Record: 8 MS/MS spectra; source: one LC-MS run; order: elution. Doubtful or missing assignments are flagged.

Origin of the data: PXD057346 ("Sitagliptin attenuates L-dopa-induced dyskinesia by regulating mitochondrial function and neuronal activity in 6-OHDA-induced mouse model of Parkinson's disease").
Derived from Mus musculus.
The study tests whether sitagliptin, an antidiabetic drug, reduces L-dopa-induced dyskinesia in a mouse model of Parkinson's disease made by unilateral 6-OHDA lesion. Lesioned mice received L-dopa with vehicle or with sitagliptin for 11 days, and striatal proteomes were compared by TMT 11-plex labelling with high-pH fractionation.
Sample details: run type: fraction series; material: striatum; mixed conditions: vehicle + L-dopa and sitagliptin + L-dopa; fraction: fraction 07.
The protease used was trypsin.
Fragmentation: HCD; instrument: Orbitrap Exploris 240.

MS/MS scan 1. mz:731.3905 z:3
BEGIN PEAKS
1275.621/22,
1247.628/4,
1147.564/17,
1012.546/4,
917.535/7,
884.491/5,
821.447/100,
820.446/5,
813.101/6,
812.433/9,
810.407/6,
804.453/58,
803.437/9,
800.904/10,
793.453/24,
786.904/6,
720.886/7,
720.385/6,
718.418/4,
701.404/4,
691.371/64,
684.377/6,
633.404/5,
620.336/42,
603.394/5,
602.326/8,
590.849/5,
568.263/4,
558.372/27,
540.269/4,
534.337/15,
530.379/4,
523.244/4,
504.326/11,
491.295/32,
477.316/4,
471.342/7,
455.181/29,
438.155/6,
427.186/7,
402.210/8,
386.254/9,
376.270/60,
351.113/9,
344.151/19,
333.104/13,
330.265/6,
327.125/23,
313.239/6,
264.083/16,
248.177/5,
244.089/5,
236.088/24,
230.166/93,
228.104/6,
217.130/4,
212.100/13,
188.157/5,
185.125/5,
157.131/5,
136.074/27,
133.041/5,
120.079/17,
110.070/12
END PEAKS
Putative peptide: (tmt)-YSLK(succ)PNDQILAEDK(tmt)
How sure: strong, 90%
Cleavages seen: 8 of 13 | Organism: Mus musculus
Assignments:
BEGIN PEAKS
1275.621/22 <b8>,
1247.628/4 <a8>,
1147.564/17 <b7>,
1012.546/4 <?>,
917.535/7 <y6>,
884.491/5 <?>,
821.447/100 <b4>,
820.446/5 <?>,
813.101/6 <?>,
812.433/9 <?>,
810.407/6 <?>,
804.453/58 <y5>,
803.437/9 <b4-18>,
800.904/10 <?>,
793.453/24 <a4>,
786.904/6 <?>,
720.886/7 <?>,
720.385/6 <?>,
718.418/4 <?>,
701.404/4 <?>,
691.371/64 <y4>,
684.377/6 <?>,
633.404/5 <?>,
620.336/42 <y3>,
603.394/5 <?>,
602.326/8 <y3-18>,
590.849/5 <?>,
568.263/4 <internal-PNDQI>,
558.372/27 <?>,
540.269/4 <?>,
534.337/15 <?>,
530.379/4 <?>,
523.244/4 <?>,
504.326/11 <?>,
491.295/32 <y2>,
477.316/4 <?>,
471.342/7 <?>,
455.181/29 <internal-PNDQ>,
438.155/6 <?>,
427.186/7 <?>,
402.210/8 <?>,
386.254/9 <?>,
376.270/60 <y1>,
351.113/9 <?>,
344.151/19 <?>,
333.104/13 <?>,
330.265/6 <?>,
327.125/23 <internal-PND>,
313.239/6 <?>,
264.083/16 <?>,
248.177/5 <?>,
244.089/5 <internal-DQ>,
236.088/24 <?>,
230.166/93 <whole tag>,
228.104/6 <?>,
217.130/4 <?>,
212.100/13 <internal-PN>,
188.157/5 <?>,
185.125/5 <internal-LA>,
157.131/5 <internal-LA-28>,
136.074/27 <imm(Y)>,
133.041/5 <?>,
120.079/17 <?>,
110.070/12 <?>
END PEAKS

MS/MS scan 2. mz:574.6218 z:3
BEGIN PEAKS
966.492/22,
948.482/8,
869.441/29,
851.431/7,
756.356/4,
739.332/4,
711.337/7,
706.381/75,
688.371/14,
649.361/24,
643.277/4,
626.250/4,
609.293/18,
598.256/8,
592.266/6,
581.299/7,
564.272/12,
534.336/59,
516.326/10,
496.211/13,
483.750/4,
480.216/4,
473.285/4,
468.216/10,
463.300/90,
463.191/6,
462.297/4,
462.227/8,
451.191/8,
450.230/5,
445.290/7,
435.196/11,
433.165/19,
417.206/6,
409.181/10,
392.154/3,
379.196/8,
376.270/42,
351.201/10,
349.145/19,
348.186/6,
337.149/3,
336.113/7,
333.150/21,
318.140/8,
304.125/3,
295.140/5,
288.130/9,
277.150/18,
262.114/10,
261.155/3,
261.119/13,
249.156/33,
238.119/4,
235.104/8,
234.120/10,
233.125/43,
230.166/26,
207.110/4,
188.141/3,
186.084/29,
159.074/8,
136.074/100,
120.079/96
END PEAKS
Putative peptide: IYANFFPYGDASK(tmt)
How sure: very strong, 99%
Cleavages seen: 11 of 12
Assignments:
BEGIN PEAKS
966.492/22 <y7>,
948.482/8 <y7-18>,
869.441/29 <y6>,
851.431/7 <y6-18>,
756.356/4 <b6>,
739.332/4 <b6-17>,
711.337/7 <?>,
706.381/75 <y5>,
688.371/14 <y5-18>,
649.361/24 <y4>,
643.277/4 <?>,
626.250/4 <?>,
609.293/18 <b5>,
598.256/8 <?>,
592.266/6 <b5-17>,
581.299/7 <a5>,
564.272/12 <?>,
534.336/59 <y3>,
516.326/10 <y3-18>,
496.211/13 <internal-YANF>,
483.750/4 <y7^2>,
480.216/4 <internal-ANFF>,
473.285/4 <?>,
468.216/10 <?>,
463.300/90 <y2>,
463.191/6 <?>,
462.297/4 <?>,
462.227/8 <b4>,
451.191/8 <?>,
450.230/5 <?>,
445.290/7 <y2-18>,
435.196/11 <?>,
433.165/19 <internal-PYGD>,
417.206/6 <?>,
409.181/10 <internal-NFF>,
392.154/3 <?>,
379.196/8 <?>,
376.270/42 <y1>,
351.201/10 <?>,
349.145/19 <internal-YAN>,
348.186/6 <b3>,
337.149/3 <?>,
336.113/7 <internal-YGD>,
333.150/21 <internal-ANF>,
318.140/8 <internal-PYG>,
304.125/3 <?>,
295.140/5 <internal-FF>,
288.130/9 <?>,
277.150/18 <b2>,
262.114/10 <internal-NF>,
261.155/3 <?>,
261.119/13 <internal-PY>,
249.156/33 <a2>,
238.119/4 <?>,
235.104/8 <internal-YA>,
234.120/10 <internal-NF-28>,
233.125/43 <internal-PY-28>,
230.166/26 <whole tag>,
207.110/4 <internal-YA-28>,
188.141/3 <?>,
186.084/29 <internal-AN>,
159.074/8 <internal-AS>,
136.074/100 <imm(Y)>,
120.079/96 <imm(F)>
END PEAKS

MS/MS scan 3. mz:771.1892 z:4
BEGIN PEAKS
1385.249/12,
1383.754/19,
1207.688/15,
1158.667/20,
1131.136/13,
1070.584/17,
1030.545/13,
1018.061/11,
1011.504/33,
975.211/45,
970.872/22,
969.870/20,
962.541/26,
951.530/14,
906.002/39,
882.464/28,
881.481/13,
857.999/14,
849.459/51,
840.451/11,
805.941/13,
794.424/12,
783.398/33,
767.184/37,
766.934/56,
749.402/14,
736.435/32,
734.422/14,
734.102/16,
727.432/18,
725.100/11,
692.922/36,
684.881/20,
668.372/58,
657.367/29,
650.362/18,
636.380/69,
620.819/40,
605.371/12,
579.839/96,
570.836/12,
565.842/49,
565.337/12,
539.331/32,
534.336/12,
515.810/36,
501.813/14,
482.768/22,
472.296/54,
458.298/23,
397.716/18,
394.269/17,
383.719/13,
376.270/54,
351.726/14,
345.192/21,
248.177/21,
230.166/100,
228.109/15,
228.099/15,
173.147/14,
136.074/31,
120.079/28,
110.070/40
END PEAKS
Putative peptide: (tmt)-N(deam)K(tmt)LQSQLLSIEK(tmt)EVDEYK(tmt)
How sure: very strong, 99%
Cleavages seen: 16 of 17 | Organism: Mus musculus
Assignments:
BEGIN PEAKS
1385.249/12 <?>,
1383.754/19 <?>,
1207.688/15 <b15^2>,
1158.667/20 <b6>,
1131.136/13 <?>,
1070.584/17 <?>,
1030.545/13 <?>,
1018.061/11 <y13-17^2>,
1011.504/33 <y6>,
975.211/45 <?>,
970.872/22 <?>,
969.870/20 <?>,
962.541/26 <y12^2>,
951.530/14 <?>,
906.002/39 <y11^2>,
882.464/28 <y5>,
881.481/13 <?>,
857.999/14 <?>,
849.459/51 <y10^2>,
840.451/11 <y10-18^2>,
805.941/13 <y9^2>,
794.424/12 <?>,
783.398/33 <y4>,
767.184/37 <prec-17^4 isotope>,
766.934/56 <prec-17^4>,
749.402/14 <y8^2>,
736.435/32 <b9^2>,
734.422/14 <?>,
734.102/16 <b13^3>,
727.432/18 <b9-18^2>,
725.100/11 <?>,
692.922/36 <b8^2>,
684.881/20 <y7^2>,
668.372/58 <y3>,
657.367/29 <?>,
650.362/18 <y3-18>,
636.380/69 <b7^2>,
620.819/40 <?>,
605.371/12 <?>,
579.839/96 <b6^2>,
570.836/12 <b6-18^2>,
565.842/49 <?>,
565.337/12 <?>,
539.331/32 <y2>,
534.336/12 <?>,
515.810/36 <b5^2>,
501.813/14 <?>,
482.768/22 <?>,
472.296/54 <b4^2>,
458.298/23 <?>,
397.716/18 <?>,
394.269/17 <?>,
383.719/13 <?>,
376.270/54 <y1>,
351.726/14 <b2^2>,
345.192/21 <b1>,
248.177/21 <?>,
230.166/100 <whole tag>,
228.109/15 <?>,
228.099/15 <?>,
173.147/14 <?>,
136.074/31 <imm(Y)>,
120.079/28 <?>,
110.070/40 <?>
END PEAKS

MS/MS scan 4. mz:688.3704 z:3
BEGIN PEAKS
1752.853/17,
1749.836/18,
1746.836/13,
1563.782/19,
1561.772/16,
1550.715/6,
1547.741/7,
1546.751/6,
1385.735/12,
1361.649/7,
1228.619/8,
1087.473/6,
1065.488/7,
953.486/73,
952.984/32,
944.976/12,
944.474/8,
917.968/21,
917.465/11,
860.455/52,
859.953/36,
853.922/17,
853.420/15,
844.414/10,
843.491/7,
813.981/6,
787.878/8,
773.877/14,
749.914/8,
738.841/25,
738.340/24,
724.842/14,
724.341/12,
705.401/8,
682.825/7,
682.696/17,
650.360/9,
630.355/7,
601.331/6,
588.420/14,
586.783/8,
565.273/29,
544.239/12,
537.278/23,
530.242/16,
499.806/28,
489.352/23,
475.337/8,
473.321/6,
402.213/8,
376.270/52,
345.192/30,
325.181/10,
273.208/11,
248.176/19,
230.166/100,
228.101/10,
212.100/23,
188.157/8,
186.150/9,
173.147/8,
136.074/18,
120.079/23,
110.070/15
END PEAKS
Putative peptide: (tmt)-DGYISNGELFQVLK(tmt) plus a sodium ion in place of a proton (+21.982 Da), site not determined
How sure: strong, 90%
Organism: Mus musculus
Assignments:
BEGIN PEAKS
1752.853/17 <?>,
1749.836/18 <?>,
1746.836/13 <?>,
1563.782/19 <?>,
1561.772/16 <?>,
1550.715/6 <?>,
1547.741/7 <?>,
1546.751/6 <?>,
1385.735/12 <y10>,
1361.649/7 <?>,
1228.619/8 <?>,
1087.473/6 <b8>,
1065.488/7 <?>,
953.486/73 <?>,
952.984/32 <?>,
944.976/12 <?>,
944.474/8 <?>,
917.968/21 <?>,
917.465/11 <?>,
860.455/52 <y13^2 isotope>,
859.953/36 <y13^2>,
853.922/17 <?>,
853.420/15 <?>,
844.414/10 <?>,
843.491/7 <?>,
813.981/6 <?>,
787.878/8 <?>,
773.877/14 <?>,
749.914/8 <y11^2>,
738.841/25 <?>,
738.340/24 <?>,
724.842/14 <?>,
724.341/12 <?>,
705.401/8 <?>,
682.825/7 <?>,
682.696/17 <prec-17^3>,
650.360/9 <?>,
630.355/7 <?>,
601.331/6 <?>,
588.420/14 <y3>,
586.783/8 <?>,
565.273/29 <b3>,
544.239/12 <?>,
537.278/23 <a3>,
530.242/16 <?>,
499.806/28 <?>,
489.352/23 <y2>,
475.337/8 <?>,
473.321/6 <?>,
402.213/8 <b2>,
376.270/52 <y1>,
345.192/30 <b1>,
325.181/10 <?>,
273.208/11 <?>,
248.176/19 <?>,
230.166/100 <whole tag>,
228.101/10 <?>,
212.100/23 <?>,
188.157/8 <?>,
186.150/9 <?>,
173.147/8 <?>,
136.074/18 <imm(Y)>,
120.079/23 <imm(F)>,
110.070/15 <?>
END PEAKS

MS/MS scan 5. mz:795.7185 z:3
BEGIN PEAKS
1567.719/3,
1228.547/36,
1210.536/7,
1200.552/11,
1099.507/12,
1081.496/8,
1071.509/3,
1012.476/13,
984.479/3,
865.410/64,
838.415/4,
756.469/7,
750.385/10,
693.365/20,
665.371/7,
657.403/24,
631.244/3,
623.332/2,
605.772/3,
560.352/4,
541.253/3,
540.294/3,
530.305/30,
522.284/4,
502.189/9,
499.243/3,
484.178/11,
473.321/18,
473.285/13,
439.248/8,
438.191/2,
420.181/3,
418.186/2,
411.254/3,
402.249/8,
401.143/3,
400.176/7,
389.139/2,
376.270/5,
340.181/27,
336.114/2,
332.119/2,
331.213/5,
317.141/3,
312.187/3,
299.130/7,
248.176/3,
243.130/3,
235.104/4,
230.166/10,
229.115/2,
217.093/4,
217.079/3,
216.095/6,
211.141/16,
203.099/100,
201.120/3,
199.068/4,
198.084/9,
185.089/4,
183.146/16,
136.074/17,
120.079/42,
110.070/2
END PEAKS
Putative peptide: (tmt)-TAAGYGDFSEPLEVTTNTVPS
How sure: very strong, 99%
Cleavages seen: 12 of 20 | Organism: Mus musculus
Assignments:
BEGIN PEAKS
1567.719/3 <b13>,
1228.547/36 <b10>,
1210.536/7 <b10-18>,
1200.552/11 <a10>,
1099.507/12 <b9>,
1081.496/8 <b9-18>,
1071.509/3 <a9>,
1012.476/13 <b8>,
984.479/3 <a8>,
865.410/64 <b7>,
838.415/4 <?>,
756.469/7 <?>,
750.385/10 <b6>,
693.365/20 <b5>,
665.371/7 <a5>,
657.403/24 <?>,
631.244/3 <?>,
623.332/2 <?>,
605.772/3 <?>,
560.352/4 <?>,
541.253/3 <?>,
540.294/3 <internal-PLEVT>,
530.305/30 <b4>,
522.284/4 <?>,
502.189/9 <?>,
499.243/3 <y5-18>,
484.178/11 <?>,
473.321/18 <?>,
473.285/13 <b3>,
439.248/8 <internal-PLEV>,
438.191/2 <?>,
420.181/3 <?>,
418.186/2 <internal-TTNT>,
411.254/3 <?>,
402.249/8 <b2>,
401.143/3 <?>,
400.176/7 <?>,
389.139/2 <?>,
376.270/5 <?>,
340.181/27 <internal-EPL>,
336.114/2 <internal-YGD>,
332.119/2 <?>,
331.213/5 <b1>,
317.141/3 <internal-TTN>,
312.187/3 <?>,
299.130/7 <internal-TTN-18>,
248.176/3 <?>,
243.130/3 <internal-LE>,
235.104/4 <internal-FS>,
230.166/10 <whole tag>,
229.115/2 <internal-EV>,
217.093/4 <internal-FS-18>,
217.079/3 <internal-SE>,
216.095/6 <internal-TN>,
211.141/16 <internal-PL>,
203.099/100 <y2>,
201.120/3 <internal-VT>,
199.068/4 <internal-SE-18>,
198.084/9 <internal-TN-18>,
185.089/4 <y2-18>,
183.146/16 <internal-PL-28>,
136.074/17 <imm(Y)>,
120.079/42 <imm(F)>,
110.070/2 <?>
END PEAKS

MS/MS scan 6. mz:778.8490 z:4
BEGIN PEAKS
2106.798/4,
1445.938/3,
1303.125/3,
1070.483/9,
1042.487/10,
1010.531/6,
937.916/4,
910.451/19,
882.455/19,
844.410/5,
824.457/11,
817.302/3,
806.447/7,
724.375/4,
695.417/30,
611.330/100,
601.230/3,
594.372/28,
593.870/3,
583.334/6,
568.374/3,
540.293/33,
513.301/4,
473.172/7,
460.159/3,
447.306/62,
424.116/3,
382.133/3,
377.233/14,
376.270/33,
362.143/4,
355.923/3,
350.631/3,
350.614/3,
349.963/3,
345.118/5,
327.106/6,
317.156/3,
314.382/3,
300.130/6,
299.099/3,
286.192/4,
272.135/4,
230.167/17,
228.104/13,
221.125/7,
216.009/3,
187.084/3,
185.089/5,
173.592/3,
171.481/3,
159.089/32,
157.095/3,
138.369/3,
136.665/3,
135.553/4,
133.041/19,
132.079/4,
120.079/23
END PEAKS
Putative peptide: (tmt)-FYAP(ox)WC(cam)PSC(cam)QQTDSEWETFAK(tmt)
How sure: weak, 50%
Alternative assignments: (tmt)-FYAPW(ox)C(cam)PSC(cam)QQTDSEWETFAK(tmt), very weak, 25%
Assignments for the first candidate:
BEGIN PEAKS
2106.798/4 <?>,
1445.938/3 <?>,
1303.125/3 <?>,
1070.483/9 <b6>,
1042.487/10 <a6>,
1010.531/6 <y6>,
937.916/4 <?>,
910.451/19 <b5>,
882.455/19 <a5>,
844.410/5 <?>,
824.457/11 <y5>,
817.302/3 <?>,
806.447/7 <y5-18>,
724.375/4 <b4>,
695.417/30 <y4>,
611.330/100 <b3>,
601.230/3 <internal-PSC(cam)QQ>,
594.372/28 <y3>,
593.870/3 <?>,
583.334/6 <a3>,
568.374/3 <?>,
540.293/33 <b2>,
513.301/4 <?>,
473.172/7 <internal-PSC(cam)Q>,
460.159/3 <internal-P(ox)WC(cam)>,
447.306/62 <y2>,
424.116/3 <?>,
382.133/3 <?>,
377.233/14 <b1>,
376.270/33 <y1>,
362.143/4 <?>,
355.923/3 <?>,
350.631/3 <?>,
350.614/3 <?>,
349.963/3 <?>,
345.118/5 <internal-C(cam)PS>,
327.106/6 <internal-C(cam)PS-18>,
317.156/3 <?>,
314.382/3 <?>,
300.130/6 <internal-P(ox)W>,
299.099/3 <?>,
286.192/4 <?>,
272.135/4 <internal-P(ox)W-28>,
230.167/17 <whole tag>,
228.104/13 <?>,
221.125/7 <?>,
216.009/3 <?>,
187.084/3 <?>,
185.089/5 <internal-AP(ox)>,
173.592/3 <?>,
171.481/3 <?>,
159.089/32 <imm(W)>,
157.095/3 <internal-AP(ox)-28>,
138.369/3 <?>,
136.665/3 <?>,
135.553/4 <?>,
133.041/19 <imm(C(cam))>,
132.079/4 <?>,
120.079/23 <imm(F)>
END PEAKS

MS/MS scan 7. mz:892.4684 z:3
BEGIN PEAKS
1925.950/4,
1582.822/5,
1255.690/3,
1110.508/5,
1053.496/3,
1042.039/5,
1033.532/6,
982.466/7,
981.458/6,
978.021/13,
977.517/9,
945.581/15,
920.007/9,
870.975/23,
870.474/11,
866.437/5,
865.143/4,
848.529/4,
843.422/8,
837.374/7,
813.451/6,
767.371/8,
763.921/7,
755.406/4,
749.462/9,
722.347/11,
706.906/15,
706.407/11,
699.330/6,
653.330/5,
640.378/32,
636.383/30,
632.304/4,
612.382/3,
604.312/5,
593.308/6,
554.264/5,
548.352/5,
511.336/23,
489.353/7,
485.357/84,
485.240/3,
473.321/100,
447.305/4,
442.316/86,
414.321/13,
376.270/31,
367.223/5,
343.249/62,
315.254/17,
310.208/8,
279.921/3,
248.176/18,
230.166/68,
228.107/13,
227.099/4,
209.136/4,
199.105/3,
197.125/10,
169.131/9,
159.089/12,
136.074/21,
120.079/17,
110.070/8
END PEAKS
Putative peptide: (tmt)-LVC(triox)EDVNVDRFYPVLYPK(tmt)
How sure: strong, 90%
Cleavages seen: 15 of 17 | Organism: Mus musculus
Assignments:
BEGIN PEAKS
1925.950/4 <?>,
1582.822/5 <?>,
1255.690/3 <?>,
1110.508/5 <?>,
1053.496/3 <?>,
1042.039/5 <y15^2>,
1033.532/6 <y15-17^2>,
982.466/7 <?>,
981.458/6 <?>,
978.021/13 <y14^2 isotope>,
977.517/9 <y14^2>,
945.581/15 <y6>,
920.007/9 <y13^2>,
870.975/23 <?>,
870.474/11 <y12^2>,
866.437/5 <?>,
865.143/4 <?>,
848.529/4 <y5>,
843.422/8 <?>,
837.374/7 <b5>,
813.451/6 <y11^2>,
767.371/8 <?>,
763.921/7 <y10^2>,
755.406/4 <y10-17^2>,
749.462/9 <y4>,
722.347/11 <b4>,
706.906/15 <y9^2 isotope>,
706.407/11 <y9^2>,
699.330/6 <?>,
653.330/5 <?>,
640.378/32 <?>,
636.383/30 <y3>,
632.304/4 <?>,
612.382/3 <?>,
604.312/5 <?>,
593.308/6 <b3>,
554.264/5 <?>,
548.352/5 <?>,
511.336/23 <?>,
489.353/7 <?>,
485.357/84 <?>,
485.240/3 <internal-NVDR>,
473.321/100 <y2>,
447.305/4 <?>,
442.316/86 <b2>,
414.321/13 <a2>,
376.270/31 <y1>,
367.223/5 <?>,
343.249/62 <b1>,
315.254/17 <a1>,
310.208/8 <internal-PVL>,
279.921/3 <?>,
248.176/18 <?>,
230.166/68 <whole tag>,
228.107/13 <?>,
227.099/4 <?>,
209.136/4 <?>,
199.105/3 <?>,
197.125/10 <internal-PV>,
169.131/9 <internal-PV-28>,
159.089/12 <?>,
136.074/21 <imm(Y)>,
120.079/17 <imm(F)>,
110.070/8 <?>
END PEAKS

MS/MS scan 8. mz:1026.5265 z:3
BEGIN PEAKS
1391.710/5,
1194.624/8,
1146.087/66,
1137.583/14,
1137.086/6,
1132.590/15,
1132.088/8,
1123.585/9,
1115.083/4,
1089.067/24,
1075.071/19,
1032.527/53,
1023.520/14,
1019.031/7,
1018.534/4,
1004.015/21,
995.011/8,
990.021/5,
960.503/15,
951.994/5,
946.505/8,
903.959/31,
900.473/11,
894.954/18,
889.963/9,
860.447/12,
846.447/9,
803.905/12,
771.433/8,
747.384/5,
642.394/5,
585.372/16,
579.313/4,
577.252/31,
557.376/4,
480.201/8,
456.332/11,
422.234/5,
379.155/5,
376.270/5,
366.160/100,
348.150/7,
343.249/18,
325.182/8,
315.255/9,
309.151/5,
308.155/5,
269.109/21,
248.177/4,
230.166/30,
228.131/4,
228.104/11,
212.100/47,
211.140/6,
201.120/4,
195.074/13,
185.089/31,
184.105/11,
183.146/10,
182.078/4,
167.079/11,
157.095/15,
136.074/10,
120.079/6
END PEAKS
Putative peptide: (tmt)-LLEGEETRFSTGGLSISGLNPLPNPSY
How sure: very strong, 99%
Cleavages seen: 22 of 26 | Organism: Mus musculus
Assignments:
BEGIN PEAKS
1391.710/5 <b10>,
1194.624/8 <b21^2>,
1146.087/66 <b20^2>,
1137.583/14 <b20-17^2>,
1137.086/6 <b20-18^2>,
1132.590/15 <?>,
1132.088/8 <?>,
1123.585/9 <?>,
1115.083/4 <?>,
1089.067/24 <b19^2>,
1075.071/19 <?>,
1032.527/53 <b18^2>,
1023.520/14 <b18-18^2>,
1019.031/7 <?>,
1018.534/4 <?>,
1004.015/21 <b17^2>,
995.011/8 <b17-18^2>,
990.021/5 <?>,
960.503/15 <b16^2>,
951.994/5 <b16-17^2>,
946.505/8 <?>,
903.959/31 <b15^2>,
900.473/11 <b6>,
894.954/18 <b15-18^2>,
889.963/9 <?>,
860.447/12 <b14^2>,
846.447/9 <?>,
803.905/12 <b13^2>,
771.433/8 <b5>,
747.384/5 <?>,
642.394/5 <b4>,
585.372/16 <b3>,
579.313/4 <b8^2>,
577.252/31 <y5>,
557.376/4 <a3>,
480.201/8 <y4>,
456.332/11 <b2>,
422.234/5 <internal-NPLP>,
379.155/5 <?>,
376.270/5 <?>,
366.160/100 <y3>,
348.150/7 <y3-18>,
343.249/18 <b1>,
325.182/8 <internal-LNP>,
315.255/9 <a1>,
309.151/5 <internal-PNP>,
308.155/5 <?>,
269.109/21 <y2>,
248.177/4 <?>,
230.166/30 <whole tag>,
228.131/4 <internal-LN>,
228.104/11 <?>,
212.100/47 <internal-NP>,
211.140/6 <internal-PL>,
201.120/4 <internal-LS>,
195.074/13 <?>,
185.089/31 <internal-PS>,
184.105/11 <internal-NP-28>,
183.146/10 <internal-PL-28>,
182.078/4 <y1>,
167.079/11 <internal-PS-18>,
157.095/15 <internal-PS-28>,
136.074/10 <imm(Y)>,
120.079/6 <imm(F)>
END PEAKS